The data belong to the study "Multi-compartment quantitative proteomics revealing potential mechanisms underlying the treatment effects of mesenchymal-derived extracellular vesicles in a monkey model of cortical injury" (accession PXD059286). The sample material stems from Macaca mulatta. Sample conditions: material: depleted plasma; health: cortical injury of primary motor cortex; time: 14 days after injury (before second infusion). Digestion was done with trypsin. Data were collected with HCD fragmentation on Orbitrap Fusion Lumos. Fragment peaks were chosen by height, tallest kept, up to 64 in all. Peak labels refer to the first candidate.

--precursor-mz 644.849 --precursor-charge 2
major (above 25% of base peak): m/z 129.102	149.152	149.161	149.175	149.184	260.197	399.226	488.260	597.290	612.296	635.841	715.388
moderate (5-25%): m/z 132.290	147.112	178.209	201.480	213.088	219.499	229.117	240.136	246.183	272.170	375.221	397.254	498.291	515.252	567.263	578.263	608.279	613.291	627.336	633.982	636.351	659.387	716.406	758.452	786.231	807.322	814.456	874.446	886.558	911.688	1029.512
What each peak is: y1-18 (129.102), y1 (147.112), b2-18 (213.088), y2 (260.197), y3 (397.254), b9^2 (515.252), b6-18 (612.296), b6-17 (613.291), precursor-18^2 (635.841), y5 (659.387), y6 (758.452), b8-18 (874.446), y7 (886.558), b9 (1029.512)
Peptide call: ETGDKVYVHLK - confident, 99%
Molecular formula: C58H93N15O18
Monoisotopic mass: 1287.6823 Da
Explained intensity: 31%
Bonds covered: 6 of 10
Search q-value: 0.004
Residues whose order the peaks leave open: E1-D4, Y7-V8